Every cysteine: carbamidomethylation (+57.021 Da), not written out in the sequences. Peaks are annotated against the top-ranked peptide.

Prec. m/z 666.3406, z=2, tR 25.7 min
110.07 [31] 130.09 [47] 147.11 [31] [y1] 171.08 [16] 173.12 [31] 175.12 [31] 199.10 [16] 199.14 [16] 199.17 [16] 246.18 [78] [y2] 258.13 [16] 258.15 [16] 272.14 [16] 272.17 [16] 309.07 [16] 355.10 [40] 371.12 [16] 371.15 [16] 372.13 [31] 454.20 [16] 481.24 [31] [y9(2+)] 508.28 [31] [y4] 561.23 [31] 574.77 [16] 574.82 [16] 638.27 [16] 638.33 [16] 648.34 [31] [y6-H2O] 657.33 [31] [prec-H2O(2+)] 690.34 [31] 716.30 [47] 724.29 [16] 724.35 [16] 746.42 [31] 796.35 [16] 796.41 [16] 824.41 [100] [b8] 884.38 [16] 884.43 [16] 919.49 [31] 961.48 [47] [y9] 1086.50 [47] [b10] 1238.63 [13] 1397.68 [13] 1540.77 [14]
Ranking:
  LAWHSAGTFDVK: fairly confident
Elemental formula: C62H90N16O17; Theoretical neutral mass: 1330.6670 Da; Precursor mass error: -0.3 ppm; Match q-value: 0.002; Source protein: L-ascorbate peroxidase (LOC101497640, A0A1S2YJZ0); Position in protein: 39-50; Species: Cicer arietinum; Neutral mass: 1330.667 Da

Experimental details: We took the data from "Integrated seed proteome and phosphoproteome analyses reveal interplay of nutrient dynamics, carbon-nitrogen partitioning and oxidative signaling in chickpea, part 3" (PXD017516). Sample origin: Cicer arietinum. Digest: trypsin. Source instrument: TripleTOF 6600.